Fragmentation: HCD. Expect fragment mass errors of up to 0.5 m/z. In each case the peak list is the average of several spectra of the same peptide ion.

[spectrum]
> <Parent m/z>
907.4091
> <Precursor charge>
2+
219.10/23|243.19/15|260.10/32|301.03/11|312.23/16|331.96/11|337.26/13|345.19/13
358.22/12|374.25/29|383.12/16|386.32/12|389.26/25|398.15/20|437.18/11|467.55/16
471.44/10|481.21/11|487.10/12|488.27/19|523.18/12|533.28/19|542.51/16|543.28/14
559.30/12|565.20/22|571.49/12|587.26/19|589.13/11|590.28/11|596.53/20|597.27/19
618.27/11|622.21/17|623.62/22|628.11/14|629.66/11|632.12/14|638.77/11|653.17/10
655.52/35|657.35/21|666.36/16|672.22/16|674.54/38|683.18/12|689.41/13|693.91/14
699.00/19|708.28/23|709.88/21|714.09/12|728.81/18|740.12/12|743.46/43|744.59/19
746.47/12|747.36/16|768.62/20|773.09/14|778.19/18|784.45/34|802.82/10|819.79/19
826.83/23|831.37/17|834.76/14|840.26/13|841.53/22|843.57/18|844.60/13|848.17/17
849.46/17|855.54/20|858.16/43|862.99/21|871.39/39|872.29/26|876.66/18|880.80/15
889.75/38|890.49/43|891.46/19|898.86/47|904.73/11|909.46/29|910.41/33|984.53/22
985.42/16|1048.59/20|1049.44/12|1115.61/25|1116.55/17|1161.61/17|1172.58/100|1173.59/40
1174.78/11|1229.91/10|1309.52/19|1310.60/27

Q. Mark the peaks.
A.
* 523.18 = y4
* 743.46 = y6
* 871.39 = y7
* 984.53 = y8
* 1115.61 = y9
* 1172.58 = y10
* 1309.52 = y11
* 655.52 = y11++
* 699.00 = y12++
* 784.45 = y14++
* 858.16 = y15++
* 488.27 = b5-NH3
* 898.86 = parent-H2O++
* 744.59 = y6 M+1
* 872.29 = y7 M+1
* 985.42 = y8 M+1
* 1116.55 = y9 M+1
* 1173.59 = y10 M+1

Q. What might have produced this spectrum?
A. VFGNSHGMLQGYC[Carbamidomethyl]STR - firm, 99%

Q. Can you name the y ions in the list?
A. y4, y6, y7, y8, y9, y10, y11, y12, y14 and y15.